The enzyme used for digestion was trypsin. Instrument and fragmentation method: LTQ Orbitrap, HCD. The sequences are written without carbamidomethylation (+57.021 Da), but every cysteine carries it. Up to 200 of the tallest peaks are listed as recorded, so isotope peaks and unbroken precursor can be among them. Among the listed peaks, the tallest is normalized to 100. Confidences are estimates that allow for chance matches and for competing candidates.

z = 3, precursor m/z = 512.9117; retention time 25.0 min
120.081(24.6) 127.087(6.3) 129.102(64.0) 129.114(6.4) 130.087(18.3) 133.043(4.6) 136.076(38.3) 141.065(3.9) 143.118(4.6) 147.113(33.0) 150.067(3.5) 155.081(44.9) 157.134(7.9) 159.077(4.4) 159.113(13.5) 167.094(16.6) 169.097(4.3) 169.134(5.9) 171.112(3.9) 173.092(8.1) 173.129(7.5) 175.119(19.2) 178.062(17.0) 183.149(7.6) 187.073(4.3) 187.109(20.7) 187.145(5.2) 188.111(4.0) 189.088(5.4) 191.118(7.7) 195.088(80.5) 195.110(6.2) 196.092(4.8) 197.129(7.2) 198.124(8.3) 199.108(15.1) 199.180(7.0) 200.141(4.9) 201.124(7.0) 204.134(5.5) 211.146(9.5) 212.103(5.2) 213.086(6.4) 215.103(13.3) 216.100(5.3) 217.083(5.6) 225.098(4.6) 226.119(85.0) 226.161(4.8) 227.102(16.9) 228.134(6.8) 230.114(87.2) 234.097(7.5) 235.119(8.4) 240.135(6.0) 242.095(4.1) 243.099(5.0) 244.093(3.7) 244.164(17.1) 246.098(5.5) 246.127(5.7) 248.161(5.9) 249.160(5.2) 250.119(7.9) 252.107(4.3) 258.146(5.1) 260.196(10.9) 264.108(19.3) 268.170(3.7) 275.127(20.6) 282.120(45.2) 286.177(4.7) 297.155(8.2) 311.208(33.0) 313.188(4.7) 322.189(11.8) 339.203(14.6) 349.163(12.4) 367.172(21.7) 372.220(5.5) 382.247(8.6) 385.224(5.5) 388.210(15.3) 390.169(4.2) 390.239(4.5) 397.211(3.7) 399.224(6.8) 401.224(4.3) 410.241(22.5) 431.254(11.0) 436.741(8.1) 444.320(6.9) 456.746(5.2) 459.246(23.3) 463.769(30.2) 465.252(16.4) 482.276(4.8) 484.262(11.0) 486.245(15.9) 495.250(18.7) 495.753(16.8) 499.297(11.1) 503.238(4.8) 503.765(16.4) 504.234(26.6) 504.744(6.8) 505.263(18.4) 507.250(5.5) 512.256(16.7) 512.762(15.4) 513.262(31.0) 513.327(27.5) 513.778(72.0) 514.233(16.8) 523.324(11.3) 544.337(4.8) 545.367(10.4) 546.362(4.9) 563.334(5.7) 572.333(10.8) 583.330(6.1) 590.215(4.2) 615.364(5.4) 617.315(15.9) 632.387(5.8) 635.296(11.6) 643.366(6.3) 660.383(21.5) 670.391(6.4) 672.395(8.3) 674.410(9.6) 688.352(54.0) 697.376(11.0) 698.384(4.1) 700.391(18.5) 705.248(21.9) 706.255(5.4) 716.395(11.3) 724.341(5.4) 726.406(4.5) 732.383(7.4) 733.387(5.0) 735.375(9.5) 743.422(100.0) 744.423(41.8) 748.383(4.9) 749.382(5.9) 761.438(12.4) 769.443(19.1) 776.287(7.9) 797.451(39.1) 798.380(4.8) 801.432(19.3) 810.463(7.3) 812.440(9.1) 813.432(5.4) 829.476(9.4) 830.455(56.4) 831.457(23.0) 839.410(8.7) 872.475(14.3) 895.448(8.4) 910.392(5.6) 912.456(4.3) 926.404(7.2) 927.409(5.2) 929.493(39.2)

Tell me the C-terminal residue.
Lysine (K).

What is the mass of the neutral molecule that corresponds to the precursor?
Applying (m/z − 1.00728) × 3 yields 1535.713 Da.

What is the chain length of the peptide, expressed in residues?
14 residues.

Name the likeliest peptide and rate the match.
1) KECN(+0.98)GDASETAILK | fairly high, 95%

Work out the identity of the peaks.
129.102 y1-H2O; 130.087 y1-NH3; 133.043 Imm-C(cam); 147.113 y1; 187.145 y3^2; 240.135 b2-H2O; 258.146 b2; 260.196 y2; 372.220 y7-H2O^2; 444.320 y4; 465.252 y9-H2O^2; 545.367 y5; 590.215 b5; 674.410 y6; 705.248 b6; 706.255 b6 iso1; 743.422 y7-H2O; 744.423 y7-H2O iso1; 761.438 y7; 776.287 b7; 929.493 y9-H2O

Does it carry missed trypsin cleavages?
1, C-terminal to K1.